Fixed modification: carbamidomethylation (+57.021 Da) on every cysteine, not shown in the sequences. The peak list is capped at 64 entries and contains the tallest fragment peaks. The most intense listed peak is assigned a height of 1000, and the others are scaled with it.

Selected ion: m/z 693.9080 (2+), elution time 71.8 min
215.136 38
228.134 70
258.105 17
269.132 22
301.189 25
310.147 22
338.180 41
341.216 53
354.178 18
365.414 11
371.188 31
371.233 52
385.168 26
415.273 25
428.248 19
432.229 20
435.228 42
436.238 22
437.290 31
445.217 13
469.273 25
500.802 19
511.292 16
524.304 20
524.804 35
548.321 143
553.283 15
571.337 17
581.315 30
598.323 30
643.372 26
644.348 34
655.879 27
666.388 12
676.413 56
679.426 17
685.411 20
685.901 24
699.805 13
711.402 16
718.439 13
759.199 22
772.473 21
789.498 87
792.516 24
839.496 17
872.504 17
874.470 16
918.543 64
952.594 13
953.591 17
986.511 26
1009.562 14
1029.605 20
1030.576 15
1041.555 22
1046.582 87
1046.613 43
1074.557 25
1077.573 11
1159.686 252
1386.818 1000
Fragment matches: {"y2": 338.180, "y3": 435.228, "y4": 548.321, "y5": 676.413, "y6": 789.498, "y7": 918.543, "y8": 1046.613, "y9": 1159.686, "b2": 228.134, "b3": 341.216, "b4": 469.273, "b5": 598.323, "b6": 711.402, "b7": 839.496, "b8": 952.594, "y6-NH3": 772.473, "y9-H2O²⁺": 571.337, "parent": 1386.818}
Suggested sequence: NILQELKLPYR (0.99)
Modifications: none
Formula: C64H107N17O17
Precursor error: -1.2 ppm
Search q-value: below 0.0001
Neutral mass: 1385.801 Da
Order not fixed by the main ion series: N1-I2, Y10-R11

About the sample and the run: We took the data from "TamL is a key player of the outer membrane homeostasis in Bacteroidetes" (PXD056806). The analysed material came from Flavobacterium johnsoniae. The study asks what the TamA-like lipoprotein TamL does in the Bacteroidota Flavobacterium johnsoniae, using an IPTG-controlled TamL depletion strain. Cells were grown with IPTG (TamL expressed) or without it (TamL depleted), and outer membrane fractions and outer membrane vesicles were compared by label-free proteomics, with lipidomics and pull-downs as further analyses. Experimental condition: medium: CYE medium. The proteins had been digested by trypsin. The mass spectrometer used for acquisition was timsTOF Pro.